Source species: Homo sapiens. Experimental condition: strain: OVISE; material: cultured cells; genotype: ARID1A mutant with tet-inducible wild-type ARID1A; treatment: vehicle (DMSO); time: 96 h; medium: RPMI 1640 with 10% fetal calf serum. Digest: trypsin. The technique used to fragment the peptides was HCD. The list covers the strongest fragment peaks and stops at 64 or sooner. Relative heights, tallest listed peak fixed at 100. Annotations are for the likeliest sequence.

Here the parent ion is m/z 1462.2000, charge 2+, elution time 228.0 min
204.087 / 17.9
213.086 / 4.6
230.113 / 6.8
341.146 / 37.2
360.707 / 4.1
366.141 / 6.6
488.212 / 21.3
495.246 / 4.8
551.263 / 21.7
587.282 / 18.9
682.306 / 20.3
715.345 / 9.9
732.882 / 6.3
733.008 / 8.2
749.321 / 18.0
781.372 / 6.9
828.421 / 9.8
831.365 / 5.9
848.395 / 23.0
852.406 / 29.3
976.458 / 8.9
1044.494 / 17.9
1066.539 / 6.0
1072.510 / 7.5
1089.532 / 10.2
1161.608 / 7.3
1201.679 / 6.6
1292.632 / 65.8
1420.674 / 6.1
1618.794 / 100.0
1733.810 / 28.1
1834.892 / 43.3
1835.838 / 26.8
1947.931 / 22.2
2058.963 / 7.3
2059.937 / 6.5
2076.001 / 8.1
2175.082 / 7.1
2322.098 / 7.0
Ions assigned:
551.263,y4
682.306,y5
781.372,y6
852.406,y7
1066.539,y9
1292.632,y11
1420.674,y12
1618.794,y14
1733.810,y15
1947.931,y17
2076.001,y18
2175.082,y19
749.321,b6
848.395,b7
976.458,b8
1089.532,b9
2058.963,y18-NH3
831.365,b7-NH3
1072.510,b9-NH3
213.086,PD internal
230.113,TQ internal
341.146,PDQ internal
488.212,FPDQ internal
587.282,PDQFV internal
Shortlist:
1) NFPDQFVQITDPTQPETIAVMSWMK - confident, 99%
Modifications: none
Monoisotopic mass: 2922.3932 Da
Share of listed intensity explained: 73%
From protein: Carboxypeptidase D (CPD, O75976)
Organism: Homo sapiens
Order not shown by the fragments: N1-F6, P12-T13, P15-E16, T17-I18, S22-K25